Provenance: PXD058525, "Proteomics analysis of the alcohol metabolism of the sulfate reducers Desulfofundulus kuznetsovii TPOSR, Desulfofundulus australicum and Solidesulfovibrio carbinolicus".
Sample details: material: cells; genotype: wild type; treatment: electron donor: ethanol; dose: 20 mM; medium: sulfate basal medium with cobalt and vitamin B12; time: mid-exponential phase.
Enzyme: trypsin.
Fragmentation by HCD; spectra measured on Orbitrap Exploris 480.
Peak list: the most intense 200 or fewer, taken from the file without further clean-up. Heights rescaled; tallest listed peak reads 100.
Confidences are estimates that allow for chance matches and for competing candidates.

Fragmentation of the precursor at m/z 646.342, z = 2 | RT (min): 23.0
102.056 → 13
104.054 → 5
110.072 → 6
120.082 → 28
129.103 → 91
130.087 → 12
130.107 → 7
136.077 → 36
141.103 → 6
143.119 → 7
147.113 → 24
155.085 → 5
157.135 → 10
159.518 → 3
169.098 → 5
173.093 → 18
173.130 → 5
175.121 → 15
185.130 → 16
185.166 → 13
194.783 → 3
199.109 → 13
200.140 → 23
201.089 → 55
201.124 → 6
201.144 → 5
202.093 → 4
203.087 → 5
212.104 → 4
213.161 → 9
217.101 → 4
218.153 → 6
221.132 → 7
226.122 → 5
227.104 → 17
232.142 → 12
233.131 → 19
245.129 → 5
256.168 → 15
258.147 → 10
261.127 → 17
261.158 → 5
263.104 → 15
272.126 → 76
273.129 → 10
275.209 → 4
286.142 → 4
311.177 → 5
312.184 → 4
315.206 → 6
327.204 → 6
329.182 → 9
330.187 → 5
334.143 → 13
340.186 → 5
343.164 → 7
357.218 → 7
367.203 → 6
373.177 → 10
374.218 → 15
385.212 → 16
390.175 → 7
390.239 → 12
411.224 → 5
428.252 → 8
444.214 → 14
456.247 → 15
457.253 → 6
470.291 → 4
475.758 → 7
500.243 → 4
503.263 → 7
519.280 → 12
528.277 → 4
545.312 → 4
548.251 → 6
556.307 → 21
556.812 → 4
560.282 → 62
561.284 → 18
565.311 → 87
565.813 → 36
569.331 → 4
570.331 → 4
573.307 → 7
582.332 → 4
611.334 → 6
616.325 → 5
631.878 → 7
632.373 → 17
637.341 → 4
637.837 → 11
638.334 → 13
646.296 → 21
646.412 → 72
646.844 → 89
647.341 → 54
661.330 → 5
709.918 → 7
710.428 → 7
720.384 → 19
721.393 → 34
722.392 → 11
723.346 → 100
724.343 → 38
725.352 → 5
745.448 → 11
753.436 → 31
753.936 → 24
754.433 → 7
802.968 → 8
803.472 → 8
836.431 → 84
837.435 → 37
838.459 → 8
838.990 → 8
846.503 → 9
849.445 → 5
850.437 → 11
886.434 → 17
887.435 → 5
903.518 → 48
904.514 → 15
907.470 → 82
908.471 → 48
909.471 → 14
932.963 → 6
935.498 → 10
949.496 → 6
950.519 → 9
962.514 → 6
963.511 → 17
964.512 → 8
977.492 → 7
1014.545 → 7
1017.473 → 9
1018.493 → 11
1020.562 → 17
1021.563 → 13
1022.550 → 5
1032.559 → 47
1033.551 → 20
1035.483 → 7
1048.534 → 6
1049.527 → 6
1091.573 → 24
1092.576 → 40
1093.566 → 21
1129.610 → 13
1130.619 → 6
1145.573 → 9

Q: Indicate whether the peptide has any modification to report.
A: No.

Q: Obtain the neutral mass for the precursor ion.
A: The calculation (m/z − 1.00728) × 2 returns 1290.669 Da.

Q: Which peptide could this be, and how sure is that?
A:
#1 AEALALYGEGAAR (99%)

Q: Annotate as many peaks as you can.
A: 102.056 -> imm. E | 136.077 -> imm. Y | 173.093 -> a2 | 175.121 -> y1 | 201.089 -> b2 | 202.093 -> b2 isotope | 256.168 -> int(ALA) | 272.126 -> b3 | 273.129 -> b3 isotope | 357.218 -> a4 | 367.203 -> b4-18 | 374.218 -> y4 | 385.212 -> b4 | 428.252 -> a5 | 456.247 -> b5 | 457.253 -> b5 isotope | 503.263 -> y5 | 560.282 -> y6 | 561.284 -> y6 isotope | 569.331 -> b6 | 637.341 -> precursor-18(2+) | 723.346 -> y7 | 724.343 -> y7 isotope | 725.352 -> y7 2nd isotope | 836.431 -> y8 | 837.435 -> y8 isotope | 907.470 -> y9 | 908.471 -> y9 isotope | 909.471 -> y9 2nd isotope | 1020.562 -> y10 | 1021.563 -> y10 isotope

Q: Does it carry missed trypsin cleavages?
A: Zero missed sites.